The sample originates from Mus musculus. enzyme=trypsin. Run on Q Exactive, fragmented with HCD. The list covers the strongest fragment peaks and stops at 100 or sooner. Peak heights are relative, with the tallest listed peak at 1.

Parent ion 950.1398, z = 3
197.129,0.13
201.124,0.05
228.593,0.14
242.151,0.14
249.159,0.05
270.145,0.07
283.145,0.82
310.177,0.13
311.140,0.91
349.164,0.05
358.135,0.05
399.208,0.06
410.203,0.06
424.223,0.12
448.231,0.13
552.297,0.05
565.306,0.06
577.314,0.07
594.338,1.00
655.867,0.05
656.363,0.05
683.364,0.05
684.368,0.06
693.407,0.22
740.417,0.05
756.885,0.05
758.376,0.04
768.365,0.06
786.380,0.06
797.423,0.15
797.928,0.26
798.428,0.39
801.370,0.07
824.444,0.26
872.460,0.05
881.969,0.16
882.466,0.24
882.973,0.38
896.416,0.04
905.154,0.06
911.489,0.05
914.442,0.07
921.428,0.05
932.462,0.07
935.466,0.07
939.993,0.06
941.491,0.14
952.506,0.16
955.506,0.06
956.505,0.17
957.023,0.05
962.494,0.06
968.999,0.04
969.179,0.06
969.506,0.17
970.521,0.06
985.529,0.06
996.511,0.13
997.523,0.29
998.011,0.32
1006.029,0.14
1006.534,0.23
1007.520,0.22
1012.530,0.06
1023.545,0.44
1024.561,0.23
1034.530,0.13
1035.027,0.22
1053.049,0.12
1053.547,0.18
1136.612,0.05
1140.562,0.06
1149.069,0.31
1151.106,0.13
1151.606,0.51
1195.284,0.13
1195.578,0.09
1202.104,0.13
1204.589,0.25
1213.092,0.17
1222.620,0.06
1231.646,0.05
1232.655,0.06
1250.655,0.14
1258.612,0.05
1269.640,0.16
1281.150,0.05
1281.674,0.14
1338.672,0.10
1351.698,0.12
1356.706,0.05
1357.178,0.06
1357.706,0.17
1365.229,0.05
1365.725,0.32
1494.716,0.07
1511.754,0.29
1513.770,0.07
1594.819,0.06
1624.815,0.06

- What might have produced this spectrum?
  - FYIQGGDWGSLIC[Carbamidomethyl]TNIAQMVPNHVK	very strong

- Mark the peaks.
  197.129 int(VP)
201.124 int(SL)
242.151 int(IQ)
283.145 a(2)
311.140 b(2)
349.164 int(PNH)
358.135 int(QGGD)
424.223 b(3)
448.231 int(VPNH)
577.314 y(5)-NH3
594.338 y(5)
693.407 y(6)
824.444 y(7)
935.466 y(8)-NH3
941.491 y(17)(2+)
952.506 y(8)
1023.545 y(9)
1034.530 y(18)(2+)
1035.027 y(18)(2+) isotope
1136.612 y(10)
1140.562 y(21)-NH3(2+)
1149.069 y(21)(2+)
1204.589 y(22)-NH3(2+)
1213.092 y(22)(2+)
1250.655 y(11)
1269.640 y(23)(2+)
1494.716 y(13)-NH3
1511.754 y(13)
1624.815 y(14)

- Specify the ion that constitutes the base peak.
  The peak at m/z 594.338 is assigned to y(5), which represents the last 5 residues (PNHVK), charge 1+.

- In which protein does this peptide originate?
  Epoxide hydrolase 1 (Ephx1, Q9D379), residues 220 to 244.

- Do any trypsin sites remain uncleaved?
  None present.